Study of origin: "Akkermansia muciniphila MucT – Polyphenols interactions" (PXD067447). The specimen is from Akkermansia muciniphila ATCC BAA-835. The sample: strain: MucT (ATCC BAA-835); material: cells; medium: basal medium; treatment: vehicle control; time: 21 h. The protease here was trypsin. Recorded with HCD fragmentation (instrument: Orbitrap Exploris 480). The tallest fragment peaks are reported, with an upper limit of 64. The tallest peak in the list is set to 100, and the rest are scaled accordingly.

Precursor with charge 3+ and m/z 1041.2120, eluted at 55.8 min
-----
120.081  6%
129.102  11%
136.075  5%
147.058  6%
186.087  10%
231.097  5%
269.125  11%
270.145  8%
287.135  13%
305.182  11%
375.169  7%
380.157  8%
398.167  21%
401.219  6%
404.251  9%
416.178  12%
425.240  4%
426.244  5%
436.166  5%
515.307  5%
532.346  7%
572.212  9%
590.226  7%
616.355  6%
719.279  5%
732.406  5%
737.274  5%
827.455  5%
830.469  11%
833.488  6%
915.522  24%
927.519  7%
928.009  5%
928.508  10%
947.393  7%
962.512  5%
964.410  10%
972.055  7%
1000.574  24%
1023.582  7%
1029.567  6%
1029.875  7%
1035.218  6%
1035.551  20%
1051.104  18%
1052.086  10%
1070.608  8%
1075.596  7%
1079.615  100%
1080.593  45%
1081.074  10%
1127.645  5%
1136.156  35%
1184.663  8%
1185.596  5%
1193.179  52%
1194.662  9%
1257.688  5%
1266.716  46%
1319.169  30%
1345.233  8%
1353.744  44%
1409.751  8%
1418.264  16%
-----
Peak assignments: y3 305.182, y4 404.251, y5 532.346, y8 833.488, y9 962.512, y10 1075.596, y15(2+) 830.469, y17(2+) 915.522, y18(2+) 972.055, y19(2+) 1000.574, y20(2+) 1051.104, y21(2+) 1079.615, y22(2+) 1136.156, y23(2+) 1193.179, y24(2+) 1266.716, y25(2+) 1353.744, y26(2+) 1418.264, b3 186.087, b4 287.135, b5 416.178, b6 590.226, b9 964.410, y1-H2O 129.102, y21-H2O(2+) 1070.608, y22-NH3(2+) 1127.645, y23-NH3(2+) 1184.663, y24-H2O(2+) 1257.688, y25-NH3(2+) 1345.233, y26-NH3(2+) 1409.751, b4-H2O 269.125, b5-H2O 398.167, b6-H2O 572.212, b7-H2O 719.279, b9-NH3 947.393, precursor-H2O(3+) 1035.218, precursor-NH3(3+) 1035.551, internal TE 231.097, internal C[+71.0371]FN 436.166, imm F 120.081
Top candidate: GGATEC[+71.0371]FNLGTGLGLSVREILETAEKVTGK (strong, 90%)
Modified residues: propionamide on C6; Formula: C134H225N37O46S; Mass error: +0.5 ppm; Matched intensity: 73%; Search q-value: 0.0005; Source protein: UDP-glucose 4-epimerase (Amuc_1125, B2UR66); Location: 244-273; Neutral mass: 3120.614 Da; Order taken from the database: G1-A3, G14-L15, S16-I20, T23-E25, T28-K30